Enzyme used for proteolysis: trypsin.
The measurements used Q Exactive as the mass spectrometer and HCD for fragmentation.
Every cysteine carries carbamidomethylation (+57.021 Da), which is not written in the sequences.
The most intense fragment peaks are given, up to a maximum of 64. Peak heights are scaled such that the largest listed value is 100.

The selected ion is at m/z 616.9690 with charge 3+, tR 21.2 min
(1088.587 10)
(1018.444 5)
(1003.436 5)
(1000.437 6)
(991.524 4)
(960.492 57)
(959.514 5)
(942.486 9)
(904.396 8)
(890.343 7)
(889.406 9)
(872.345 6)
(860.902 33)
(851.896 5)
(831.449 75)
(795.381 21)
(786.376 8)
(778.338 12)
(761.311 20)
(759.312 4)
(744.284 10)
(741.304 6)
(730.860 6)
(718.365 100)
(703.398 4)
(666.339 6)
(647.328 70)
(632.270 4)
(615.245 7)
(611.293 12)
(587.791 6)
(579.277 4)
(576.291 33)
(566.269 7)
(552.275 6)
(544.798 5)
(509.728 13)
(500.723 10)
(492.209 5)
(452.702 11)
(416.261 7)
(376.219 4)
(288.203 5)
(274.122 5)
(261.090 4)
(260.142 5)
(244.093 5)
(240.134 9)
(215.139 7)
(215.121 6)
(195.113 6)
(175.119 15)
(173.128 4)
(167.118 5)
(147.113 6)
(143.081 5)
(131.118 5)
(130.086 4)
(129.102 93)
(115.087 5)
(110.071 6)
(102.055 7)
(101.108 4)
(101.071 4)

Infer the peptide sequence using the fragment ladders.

The precursor ion at m/z 616.9690 carries charge 3+, so its neutral mass is 1847.885 Da.

The y ions, taken from the C-terminus, build up from water plus a proton (19.018):
y1 175.119: +156.101 = R
y2 288.203: +113.084 = L/I
y3 416.261: +128.058 = Q
y4 576.291: +160.030 = C(+57.02)
y5 647.328: +71.037 = A
y6 718.365: +71.037 = A
y7 831.449: +113.084 = L/I
y8 960.492: +129.043 = E
y9 1088.587: +128.095 = K
What remains between the final y ion and the whole peptide (MH+)? 760.31 = an unassigned stretch

b series | from N-terminus | start H+ (1.007):
b2 260.142: +259.135 = possibly K + M
b ion 632.270: +372.128 = an unassigned stretch
b ion 761.311: +129.041 = E
b ion 889.406: +128.095 = K
b ion 1018.444: +129.038 = E

Partial sequence: [259.135 Da][372.128 Da]EKELAACQLR. Leu and Ile weigh the same, so both are written L.

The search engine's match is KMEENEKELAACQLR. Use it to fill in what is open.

KM accounts for the 259.135 gap (calc. 259.135).
EEN accounts for the 372.128 gap (calc. 372.128).
The whole peptide comes to 1847.887 Da, against 1847.885 measured.

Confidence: 99%
Fragment annotation: 175.119 y1 +R; 288.203 y2 +L; 416.261 y3 +Q; 576.291 y4 +C; 647.328 y5 +A; 718.365 y6 +A; 831.449 y7 +L; 960.492 y8 +E; 1088.587 y9 +K; 544.798 y9^2+; 666.339 y11^2+ +NE; 730.860 y12^2+ +E; 795.381 y13^2+ +E; 860.902 y14^2+ +M; 260.142 b2 +KM; 632.270 b5 +EEN; 761.311 b6 +E; 889.406 b7 +K; 1018.444 b8 +E; 509.728 b8^2+; 566.269 b9^2+ +L; 942.486 y8-H2O; 786.376 y13-H2O^2+; 851.896 y14-H2O^2+; 615.245 b5-NH3; 744.284 b6-NH3; 1000.437 b8-H2O; 500.723 b8-H2O^2+; 101.108 a1; 611.293 p-NH3^3+; 115.087 AA-CO internal; 143.081 AA internal; 244.093 EN internal; 261.090 ME internal; 101.071 Q immonium; 102.055 E immonium